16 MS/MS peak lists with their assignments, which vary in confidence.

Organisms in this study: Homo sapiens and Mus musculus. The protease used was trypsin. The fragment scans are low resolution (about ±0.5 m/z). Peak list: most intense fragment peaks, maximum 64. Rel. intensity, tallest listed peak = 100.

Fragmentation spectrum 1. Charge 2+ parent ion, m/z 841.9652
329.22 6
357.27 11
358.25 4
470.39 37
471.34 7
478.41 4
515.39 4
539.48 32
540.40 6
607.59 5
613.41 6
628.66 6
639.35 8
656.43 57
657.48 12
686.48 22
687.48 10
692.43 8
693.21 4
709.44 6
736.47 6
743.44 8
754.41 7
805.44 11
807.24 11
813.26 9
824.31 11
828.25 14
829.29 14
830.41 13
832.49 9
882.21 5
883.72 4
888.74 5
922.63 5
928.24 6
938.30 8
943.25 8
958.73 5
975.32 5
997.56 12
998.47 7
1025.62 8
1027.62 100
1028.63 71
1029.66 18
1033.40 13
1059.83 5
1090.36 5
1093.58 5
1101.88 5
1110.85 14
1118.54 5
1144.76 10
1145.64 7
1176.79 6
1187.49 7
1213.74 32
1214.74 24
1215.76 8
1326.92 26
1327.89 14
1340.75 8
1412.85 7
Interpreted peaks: 329.22 is a(2) | 357.27 is b(2) | 358.25 is b(2) iso1 | 470.39 is b(3) | 471.34 is b(3) iso1 | 539.48 is y(5) | 540.40 is y(5) iso1 | 607.59 is y(10) 2+ | 656.43 is b(4) | 657.48 is b(4) iso1 | 686.48 is y(6) | 687.48 is y(6) iso1 | 736.47 is b(5)-NH3 | 997.56 is b(7) | 998.47 is b(7) iso1 | 1027.62 is y(9) | 1028.63 is y(9) iso1 | 1144.76 is b(8) | 1145.64 is b(8) iso1 | 1213.74 is y(10) | 1214.74 is y(10) iso1 | 1326.92 is y(11) | 1327.89 is y(11) iso1 | 1340.75 is b(10)
Suggested sequence: (cam)-WLLWPMLFPVAPR (confidence 0.70)

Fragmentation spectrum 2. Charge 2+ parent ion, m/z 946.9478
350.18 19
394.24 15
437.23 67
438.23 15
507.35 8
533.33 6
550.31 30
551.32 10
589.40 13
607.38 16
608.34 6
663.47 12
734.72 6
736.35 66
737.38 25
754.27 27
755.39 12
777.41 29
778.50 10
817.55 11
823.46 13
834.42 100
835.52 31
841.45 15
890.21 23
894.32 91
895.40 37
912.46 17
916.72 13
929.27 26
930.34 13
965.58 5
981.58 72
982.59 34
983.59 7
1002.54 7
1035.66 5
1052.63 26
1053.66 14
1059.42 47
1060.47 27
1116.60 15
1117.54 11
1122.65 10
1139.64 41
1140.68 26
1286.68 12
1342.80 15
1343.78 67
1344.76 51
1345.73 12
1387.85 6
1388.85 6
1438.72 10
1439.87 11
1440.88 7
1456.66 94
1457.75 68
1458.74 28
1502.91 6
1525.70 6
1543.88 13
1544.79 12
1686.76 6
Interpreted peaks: no assignments
Suggested sequence: none found

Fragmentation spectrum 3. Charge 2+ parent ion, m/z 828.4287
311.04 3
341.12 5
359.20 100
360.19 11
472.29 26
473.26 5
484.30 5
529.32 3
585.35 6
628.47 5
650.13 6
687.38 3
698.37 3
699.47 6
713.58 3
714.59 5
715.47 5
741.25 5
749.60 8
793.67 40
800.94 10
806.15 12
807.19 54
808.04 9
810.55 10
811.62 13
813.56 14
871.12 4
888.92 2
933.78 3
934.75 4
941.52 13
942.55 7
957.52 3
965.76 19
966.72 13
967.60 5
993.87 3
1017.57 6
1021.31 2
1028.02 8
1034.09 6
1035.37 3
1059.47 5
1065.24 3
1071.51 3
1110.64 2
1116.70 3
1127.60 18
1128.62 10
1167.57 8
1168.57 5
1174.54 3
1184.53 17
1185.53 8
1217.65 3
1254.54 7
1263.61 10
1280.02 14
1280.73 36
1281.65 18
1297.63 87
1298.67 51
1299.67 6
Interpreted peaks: 359.20 is y(3) | 360.19 is y(3) iso1 | 472.29 is y(4) | 473.26 is y(4) iso1 | 529.32 is b(4) | 585.35 is y(5) | 628.47 is y(10) 2+ | 687.38 is a(5) | 698.37 is b(5)-NH3 | 699.47 is y(6) | 715.47 is b(5) | 749.60 is y(12) 2+ | 813.56 is y(7) | 941.52 is y(8) | 942.55 is y(8) iso1 | 957.52 is b(7) | 1071.51 is b(8) | 1110.64 is y(9)-NH3 | 1127.60 is y(9) | 1128.62 is y(9) iso1 | 1167.57 is b(9)-NH3 | 1168.57 is b(9)-NH3 iso1 | 1184.53 is b(9) | 1185.53 is b(9) iso1 | 1280.73 is b(10)-NH3 | 1281.65 is b(10)-NH3 iso1 | 1297.63 is b(10) | 1298.67 is b(10) iso1
Suggested sequence: (carb)-DLEKWQNNLLPSR (confidence 0.60) or DLEK(carb)WQNNLLPSR (confidence 0.25)
Taxon: Homo sapiens

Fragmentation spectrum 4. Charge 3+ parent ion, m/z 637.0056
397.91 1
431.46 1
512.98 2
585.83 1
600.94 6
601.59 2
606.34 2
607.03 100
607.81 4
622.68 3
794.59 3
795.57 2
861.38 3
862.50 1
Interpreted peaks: 861.38 is b(9) | 862.50 is b(9) iso1
Suggested sequence: VGLTNYAAAYC(cam)T(-h2o)GLLLAR (confidence 0.35)

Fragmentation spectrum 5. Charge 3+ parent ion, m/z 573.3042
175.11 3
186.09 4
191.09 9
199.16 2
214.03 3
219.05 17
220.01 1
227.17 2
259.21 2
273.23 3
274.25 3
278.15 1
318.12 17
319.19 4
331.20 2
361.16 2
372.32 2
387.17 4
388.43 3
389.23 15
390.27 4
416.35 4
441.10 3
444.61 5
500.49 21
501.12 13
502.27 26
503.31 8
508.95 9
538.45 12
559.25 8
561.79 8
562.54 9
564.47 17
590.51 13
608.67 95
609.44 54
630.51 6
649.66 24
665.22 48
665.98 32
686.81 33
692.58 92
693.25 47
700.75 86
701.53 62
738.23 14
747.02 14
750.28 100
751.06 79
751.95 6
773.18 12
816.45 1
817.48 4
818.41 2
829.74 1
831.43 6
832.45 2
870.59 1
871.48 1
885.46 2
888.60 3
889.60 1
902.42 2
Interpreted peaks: no assignments
Suggested sequence: unassigned

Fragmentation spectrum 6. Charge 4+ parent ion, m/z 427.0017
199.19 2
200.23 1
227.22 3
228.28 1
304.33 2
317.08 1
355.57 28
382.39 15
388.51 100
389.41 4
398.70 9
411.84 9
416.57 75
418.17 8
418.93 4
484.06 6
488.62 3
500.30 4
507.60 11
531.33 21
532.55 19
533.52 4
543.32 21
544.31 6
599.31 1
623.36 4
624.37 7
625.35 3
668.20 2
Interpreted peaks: 355.57 is y(9) 3+ | 382.39 is y(10)-H2O 3+ | 388.51 is y(10) 3+ | 411.84 is b(9)-H2O 2+ | 484.06 is y(8) 2+ | 507.60 is y(14) 3+ | 531.33 is y(15) 3+ | 543.32 is b(6) | 544.31 is b(6) iso1 | 624.37 is b(7)-H2O
Suggested sequence: (carb)-AAGKGDVPTKRPPVLR (confidence 0.15) or AAGK(carb)GDVPTKRPPVLR (confidence 0.15)

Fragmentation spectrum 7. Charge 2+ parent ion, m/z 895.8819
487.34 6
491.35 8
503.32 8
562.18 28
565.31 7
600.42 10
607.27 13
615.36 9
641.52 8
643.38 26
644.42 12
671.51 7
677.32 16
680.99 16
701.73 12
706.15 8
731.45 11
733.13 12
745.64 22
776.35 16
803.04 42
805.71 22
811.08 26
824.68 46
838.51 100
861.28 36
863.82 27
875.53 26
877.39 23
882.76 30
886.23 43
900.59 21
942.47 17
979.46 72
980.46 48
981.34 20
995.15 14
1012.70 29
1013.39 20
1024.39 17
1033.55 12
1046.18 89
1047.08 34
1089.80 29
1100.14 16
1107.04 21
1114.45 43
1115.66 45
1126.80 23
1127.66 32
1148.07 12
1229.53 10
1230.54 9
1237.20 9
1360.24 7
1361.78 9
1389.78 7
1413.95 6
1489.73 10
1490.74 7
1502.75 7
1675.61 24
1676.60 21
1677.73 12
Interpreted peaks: 562.18 is y(5) | 615.36 is a(5) | 643.38 is b(5) | 644.42 is b(5) iso1 | 677.32 is y(6) | 776.35 is y(7) | 1114.45 is b(9) | 1229.53 is b(10) | 1230.54 is b(10) iso1 | 1360.24 is b(11) | 1389.78 is y(12) | 1489.73 is b(12) | 1490.74 is b(12) iso1 | 1675.61 is b(14) | 1676.60 is b(14) iso1
Suggested sequence: (carb)-MVQQLQEDVDMEDAP (confidence 0.25)

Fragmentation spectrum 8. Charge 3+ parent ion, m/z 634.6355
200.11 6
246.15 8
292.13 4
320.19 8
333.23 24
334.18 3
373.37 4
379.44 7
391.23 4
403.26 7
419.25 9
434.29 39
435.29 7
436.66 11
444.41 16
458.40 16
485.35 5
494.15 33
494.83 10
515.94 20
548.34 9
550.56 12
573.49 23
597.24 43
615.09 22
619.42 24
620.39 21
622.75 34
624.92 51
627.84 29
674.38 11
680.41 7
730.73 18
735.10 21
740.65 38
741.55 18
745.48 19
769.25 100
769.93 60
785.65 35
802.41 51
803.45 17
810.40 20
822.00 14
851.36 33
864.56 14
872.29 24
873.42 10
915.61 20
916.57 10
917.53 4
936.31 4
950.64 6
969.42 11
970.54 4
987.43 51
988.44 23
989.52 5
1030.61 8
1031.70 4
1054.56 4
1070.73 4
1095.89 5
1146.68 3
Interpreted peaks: 246.15 is y(2) | 333.23 is y(3) | 373.37 is b(6) 2+ | 379.44 is y(6) 2+ | 434.29 is y(4) | 435.29 is y(4) iso1 | 436.66 is y(7) 2+ | 458.40 is b(8) 2+ | 485.35 is y(8)-H2O 2+ | 494.15 is y(8) 2+ | 515.94 is b(9) 2+ | 573.49 is b(10) 2+ | 597.24 is y(5) | 615.09 is y(11) 2+ | 674.38 is b(5) | 680.41 is y(12) 2+ | 735.10 is b(12) 2+ | 745.48 is b(6) | 785.65 is b(13) 2+ | 802.41 is y(14) 2+ or b(7) | 864.56 is b(15) 2+ | 872.29 is y(7) | 873.42 is y(7) iso1 | 915.61 is b(8) | 916.57 is b(8) iso1 | 969.42 is y(8)-H2O | 970.54 is y(8)-H2O iso1 | 987.43 is y(8) | 988.44 is y(8) iso1 | 1030.61 is b(9) | 1031.70 is b(9) iso1
Suggested sequence: (cam)-KLLMMAGIDDC(cam)YTSAR (confidence 0.30) or K(cam)LLMMAGIDDC(cam)YTSAR (confidence 0.25) or KLLM(cam)MAGIDDC(cam)YTSAR (confidence 0.05)

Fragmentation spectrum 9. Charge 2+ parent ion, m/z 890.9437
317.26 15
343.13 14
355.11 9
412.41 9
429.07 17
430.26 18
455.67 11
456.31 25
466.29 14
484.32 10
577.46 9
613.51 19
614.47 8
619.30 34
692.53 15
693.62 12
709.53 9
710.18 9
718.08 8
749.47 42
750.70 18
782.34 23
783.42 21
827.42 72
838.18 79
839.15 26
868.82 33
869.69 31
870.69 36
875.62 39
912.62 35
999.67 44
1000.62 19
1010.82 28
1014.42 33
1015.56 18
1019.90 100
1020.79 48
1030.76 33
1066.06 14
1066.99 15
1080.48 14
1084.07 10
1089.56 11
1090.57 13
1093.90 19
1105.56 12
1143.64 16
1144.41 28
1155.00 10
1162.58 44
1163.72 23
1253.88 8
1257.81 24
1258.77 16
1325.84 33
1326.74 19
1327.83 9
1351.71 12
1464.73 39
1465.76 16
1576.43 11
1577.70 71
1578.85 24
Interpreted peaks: 317.26 is y(3) | 343.13 is b(3) | 412.41 is y(4)-H2O | 430.26 is y(4) | 456.31 is b(4) | 577.46 is y(5) | 619.30 is b(5) | 692.53 is y(6) | 749.47 is y(7) | 782.34 is b(6) | 912.62 is y(8) | 999.67 is y(9) | 1000.62 is y(9) iso1 | 1014.42 is b(8)-H2O | 1015.56 is b(8)-H2O iso1 | 1089.56 is b(9) | 1162.58 is y(10) | 1163.72 is y(10) iso1 | 1325.84 is y(11) | 1326.74 is y(11) iso1 | 1351.71 is b(11) | 1464.73 is b(12) | 1465.76 is b(12) iso1 | 1577.70 is b(13) | 1578.85 is b(13) iso1
Suggested sequence: (carb)-DLAIYYSYGDFLLGK (confidence 0.90)
Theoretical neutral mass: 1779.8720 Da; Precursor mass error: +0.5 ppm; Taxon: Homo sapiens; Residues the ladder does not order: D1-A3, G14-K15

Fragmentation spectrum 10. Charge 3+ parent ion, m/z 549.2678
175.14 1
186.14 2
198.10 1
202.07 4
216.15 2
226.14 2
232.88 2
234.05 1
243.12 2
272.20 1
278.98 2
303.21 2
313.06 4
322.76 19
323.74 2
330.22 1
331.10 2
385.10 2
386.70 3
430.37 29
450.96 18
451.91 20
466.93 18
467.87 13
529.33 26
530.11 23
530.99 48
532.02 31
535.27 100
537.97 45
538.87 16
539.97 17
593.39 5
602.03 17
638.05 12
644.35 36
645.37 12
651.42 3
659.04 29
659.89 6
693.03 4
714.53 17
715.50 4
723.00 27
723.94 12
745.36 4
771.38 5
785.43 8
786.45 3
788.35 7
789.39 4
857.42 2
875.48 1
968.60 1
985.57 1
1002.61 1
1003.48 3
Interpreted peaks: 202.07 is b(2) | 313.06 is b(3)-NH3 | 322.76 is y(6) 2+ | 386.70 is y(7) 2+ | 430.37 is y(8) 2+ | 529.33 is y(5)-H2O | 602.03 is y(11) 2+ | 644.35 is y(6) | 645.37 is y(6) iso1 | 659.04 is y(12) 2+ | 723.00 is y(13) 2+
Suggested sequence: SNQNGK(carb)DSKPSSTPR (confidence 0.80)

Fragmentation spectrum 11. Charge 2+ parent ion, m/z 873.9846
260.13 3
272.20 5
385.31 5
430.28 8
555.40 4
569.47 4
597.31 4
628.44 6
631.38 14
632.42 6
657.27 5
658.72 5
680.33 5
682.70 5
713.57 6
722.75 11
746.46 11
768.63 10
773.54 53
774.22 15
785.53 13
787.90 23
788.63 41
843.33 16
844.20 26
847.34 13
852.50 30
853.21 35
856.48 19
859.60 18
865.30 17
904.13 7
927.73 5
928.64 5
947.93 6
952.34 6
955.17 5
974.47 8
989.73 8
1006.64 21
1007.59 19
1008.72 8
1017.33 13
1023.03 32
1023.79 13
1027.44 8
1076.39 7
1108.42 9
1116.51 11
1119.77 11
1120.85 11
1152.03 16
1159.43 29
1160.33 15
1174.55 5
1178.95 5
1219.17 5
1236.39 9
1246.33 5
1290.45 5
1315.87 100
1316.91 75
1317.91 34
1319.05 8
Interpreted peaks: no assignments
Suggested sequence: none found

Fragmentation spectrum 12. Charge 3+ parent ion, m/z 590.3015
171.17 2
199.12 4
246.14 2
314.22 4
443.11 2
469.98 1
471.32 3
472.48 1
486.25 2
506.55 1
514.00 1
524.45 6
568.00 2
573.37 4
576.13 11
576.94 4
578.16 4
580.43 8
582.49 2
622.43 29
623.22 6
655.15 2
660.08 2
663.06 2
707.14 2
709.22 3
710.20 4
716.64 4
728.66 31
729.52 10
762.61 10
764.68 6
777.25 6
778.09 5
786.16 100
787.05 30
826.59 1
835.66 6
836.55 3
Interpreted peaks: 199.12 is b(2) | 246.14 is y(2) | 314.22 is b(3) | 710.20 is y(5) | 728.66 is y(11) 2+ | 762.61 is b(12) 2+ | 786.16 is y(12) 2+ | 835.66 is y(13) 2+
Suggested sequence: VVDPFSK(carb)KDWYDVK (confidence 0.45) or VVDPFSKK(carb)DWYDVK (confidence 0.40)

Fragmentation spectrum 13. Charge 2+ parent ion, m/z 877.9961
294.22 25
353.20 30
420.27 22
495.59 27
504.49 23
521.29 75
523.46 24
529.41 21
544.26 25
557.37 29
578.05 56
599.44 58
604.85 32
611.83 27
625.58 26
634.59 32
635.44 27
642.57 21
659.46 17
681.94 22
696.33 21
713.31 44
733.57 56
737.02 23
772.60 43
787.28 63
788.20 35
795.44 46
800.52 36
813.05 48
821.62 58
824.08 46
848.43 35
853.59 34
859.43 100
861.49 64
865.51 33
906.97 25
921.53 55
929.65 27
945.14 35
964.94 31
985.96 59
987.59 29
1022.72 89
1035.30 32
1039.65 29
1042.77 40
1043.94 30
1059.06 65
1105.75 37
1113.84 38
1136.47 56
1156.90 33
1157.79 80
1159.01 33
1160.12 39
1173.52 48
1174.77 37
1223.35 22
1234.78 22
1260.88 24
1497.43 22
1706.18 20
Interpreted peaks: 294.22 is y(2) | 504.49 is y(4)-NH3 | 521.29 is y(4) | 599.44 is b(5) | 634.59 is y(5) | 696.33 is b(6)-NH3 | 713.31 is b(6) | 733.57 is y(6) | 1022.72 is b(9) | 1042.77 is y(9) | 1043.94 is y(9) iso1 | 1156.90 is y(10) | 1234.78 is b(11)
Suggested sequence: (carb)-AQENLNPLVVLNLFK (confidence 0.80)

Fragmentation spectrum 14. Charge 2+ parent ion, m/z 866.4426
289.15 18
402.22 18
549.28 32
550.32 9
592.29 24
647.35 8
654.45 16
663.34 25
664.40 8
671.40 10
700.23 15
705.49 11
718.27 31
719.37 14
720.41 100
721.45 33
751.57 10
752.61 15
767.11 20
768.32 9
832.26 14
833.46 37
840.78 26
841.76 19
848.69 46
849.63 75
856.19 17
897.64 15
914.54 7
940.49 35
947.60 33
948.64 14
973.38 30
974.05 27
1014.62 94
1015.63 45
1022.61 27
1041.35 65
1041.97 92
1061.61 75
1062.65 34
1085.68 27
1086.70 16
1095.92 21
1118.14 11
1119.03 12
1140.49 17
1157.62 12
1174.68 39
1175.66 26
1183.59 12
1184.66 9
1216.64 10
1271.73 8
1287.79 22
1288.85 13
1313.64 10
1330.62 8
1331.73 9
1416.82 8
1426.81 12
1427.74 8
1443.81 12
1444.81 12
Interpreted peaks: 289.15 is y(2) | 402.22 is y(3) | 549.28 is y(4) | 550.32 is y(4) iso1 | 654.45 is b(6)-NH3 | 663.34 is y(5) | 664.40 is y(5) iso1 | 671.40 is b(6) | 720.41 is y(6) | 721.45 is y(6) iso1 | 752.61 is y(13) 2+ | 833.46 is y(7) | 947.60 is y(8) | 948.64 is y(8) iso1 | 1061.61 is y(9) | 1062.65 is y(9) iso1 | 1157.62 is y(10)-NH3 | 1174.68 is y(10) | 1175.66 is y(10) iso1 | 1183.59 is b(11) | 1184.66 is b(11) iso1 | 1287.79 is y(11) | 1288.85 is y(11) iso1 | 1313.64 is b(12)-NH3 | 1330.62 is b(12) | 1416.82 is y(12) | 1426.81 is b(13)-NH3 | 1427.74 is b(13)-NH3 iso1 | 1443.81 is b(13) | 1444.81 is b(13) iso1
Suggested sequence: NNSELLNNLGNFINR (confidence 0.90)
Theoretical neutral mass: 1730.8700 Da; Precursor mass error: +0.4 ppm; Residues the ladder does not order: N14-R15

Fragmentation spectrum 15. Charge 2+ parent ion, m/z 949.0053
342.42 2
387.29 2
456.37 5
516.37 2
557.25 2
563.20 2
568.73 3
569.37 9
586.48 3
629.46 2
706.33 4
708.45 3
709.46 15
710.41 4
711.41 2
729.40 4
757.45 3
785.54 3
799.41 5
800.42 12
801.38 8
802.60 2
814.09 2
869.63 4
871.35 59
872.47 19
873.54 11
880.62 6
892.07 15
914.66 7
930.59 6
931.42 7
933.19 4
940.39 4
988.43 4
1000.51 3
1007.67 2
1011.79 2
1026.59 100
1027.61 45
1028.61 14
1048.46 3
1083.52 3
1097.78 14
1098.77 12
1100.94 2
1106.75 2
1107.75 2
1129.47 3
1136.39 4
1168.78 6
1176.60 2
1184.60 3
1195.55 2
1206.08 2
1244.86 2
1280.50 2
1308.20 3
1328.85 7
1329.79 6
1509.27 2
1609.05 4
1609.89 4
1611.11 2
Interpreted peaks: 456.37 is b(4) | 516.37 is y(5) | 569.37 is b(5) | 629.46 is y(6) | 729.40 is b(6) | 800.42 is b(7) | 801.38 is b(7) iso1 | 871.35 is b(8) | 892.07 is y(17) 2+ | 1007.67 is b(10)-H2O | 1026.59 is y(10) | 1027.61 is y(10) iso1 | 1097.78 is y(11) | 1168.78 is y(12) | 1328.85 is y(13) | 1329.79 is y(13) iso1 | 1609.05 is b(15) | 1609.89 is b(15) iso1
Suggested sequence: (carb)-ALLDLC(cam)AAPGGWLQVAAK (confidence 0.90)
Theoretical neutral mass: 1895.9928 Da; Precursor mass error: +1.7 ppm; Residues the ladder does not order: L2-D4, P9-W12, Q14-V15, A16-K18

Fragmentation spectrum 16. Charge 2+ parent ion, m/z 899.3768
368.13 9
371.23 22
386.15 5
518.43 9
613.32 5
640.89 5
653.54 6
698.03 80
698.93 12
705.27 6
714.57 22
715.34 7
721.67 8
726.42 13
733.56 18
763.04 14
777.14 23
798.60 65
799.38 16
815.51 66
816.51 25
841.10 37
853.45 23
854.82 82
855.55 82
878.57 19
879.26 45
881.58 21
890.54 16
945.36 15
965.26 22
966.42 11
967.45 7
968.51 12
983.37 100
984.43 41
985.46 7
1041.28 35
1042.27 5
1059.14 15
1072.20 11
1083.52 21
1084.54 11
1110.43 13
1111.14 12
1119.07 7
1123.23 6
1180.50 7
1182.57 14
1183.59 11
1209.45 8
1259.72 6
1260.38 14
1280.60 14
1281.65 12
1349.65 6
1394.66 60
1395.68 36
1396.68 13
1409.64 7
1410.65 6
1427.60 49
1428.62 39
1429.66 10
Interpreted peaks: 371.23 is y(4) | 386.15 is b(5)-H2O | 518.43 is y(5) | 715.34 is b(8) | 853.45 is y(8) | 890.54 is p-H2O 2+ | 945.36 is b(10) | 968.51 is y(9) | 1083.52 is y(10) | 1084.54 is y(10) iso1 | 1182.57 is y(11) | 1183.59 is y(11) iso1 | 1209.45 is b(12) | 1280.60 is b(13) | 1281.65 is b(13) iso1 | 1394.66 is y(13) | 1395.68 is y(13) iso1 | 1409.64 is b(14)-H2O | 1410.65 is b(14)-H2O iso1 | 1427.60 is b(14) | 1428.62 is b(14) iso1
Suggested sequence: SSASAPDVDDPEAFPALA, carrying a calcium ion in place of two protons (+37.947 Da) at an undetermined site (confidence 0.90)